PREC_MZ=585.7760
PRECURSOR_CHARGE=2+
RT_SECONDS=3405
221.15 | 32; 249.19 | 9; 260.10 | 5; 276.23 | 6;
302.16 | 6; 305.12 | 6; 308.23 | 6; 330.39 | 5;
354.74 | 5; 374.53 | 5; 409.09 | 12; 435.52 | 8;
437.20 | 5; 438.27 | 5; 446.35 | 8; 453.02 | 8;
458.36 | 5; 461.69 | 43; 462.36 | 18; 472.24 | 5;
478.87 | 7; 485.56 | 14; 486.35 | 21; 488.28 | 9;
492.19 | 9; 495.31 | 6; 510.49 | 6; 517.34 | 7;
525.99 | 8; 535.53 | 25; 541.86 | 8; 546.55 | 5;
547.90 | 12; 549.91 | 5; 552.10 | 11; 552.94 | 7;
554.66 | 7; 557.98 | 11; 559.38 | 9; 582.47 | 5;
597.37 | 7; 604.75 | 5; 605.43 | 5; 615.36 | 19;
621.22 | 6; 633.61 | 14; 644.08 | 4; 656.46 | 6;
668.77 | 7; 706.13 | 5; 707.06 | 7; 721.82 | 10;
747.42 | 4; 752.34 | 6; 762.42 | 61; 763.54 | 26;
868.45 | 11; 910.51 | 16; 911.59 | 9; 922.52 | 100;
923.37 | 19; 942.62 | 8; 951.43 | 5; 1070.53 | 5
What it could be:
- TFC(+57.02)FEPLEK (98%)
Mods: carbamidomethylation on C3; Formula: C54H79N11O16S; Precursor error: -4.5 ppm; Explained intensity: 51%; Bonds covered: 6 of 8; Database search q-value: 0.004
Identified fragments:
| m/z | ion |
|---|---|
| 922.52 | y7 |
| 762.42 | y6 |
| 461.69 | y7^2+ |
| 221.15 | a2 |
| 763.54 | y6 M+1 |
| 535.53 | y8^2+ |
| 486.35 | y4 |
| 615.36 | y5 |
| 923.37 | y7 M+1 |
| 409.09 | b3 |
| 249.19 | b2 |
| 597.37 | y5-H2O |
| 308.23 | y5^2+ |
| 276.23 | y2 |

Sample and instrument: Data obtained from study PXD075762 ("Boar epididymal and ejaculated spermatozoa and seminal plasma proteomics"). Taxon: Sus scrofa domesticus. The study characterises the proteomes of boar epididymal spermatozoa, ejaculated spermatozoa and seminal plasma to identify seminal plasma proteins bound to ejaculated sperm. Pooled samples from several boars were separated by SDS-PAGE into 20 gel bands each, and each band was analysed by nanoLC-MS/MS, in technical triplicate for the sperm samples. Conditions of this sample: strain: Pietrain; material: ejaculated spermatozoa; health: mature fertile; fraction: gel band 3; extract: SDS extraction, SDS-PAGE in-gel tryptic digest. Protease used: trypsin. MS/MS on LTQ Orbitrap Velos, fragmentation by CID. Fragments were measured at unit resolution, so match them within 0.5 m/z.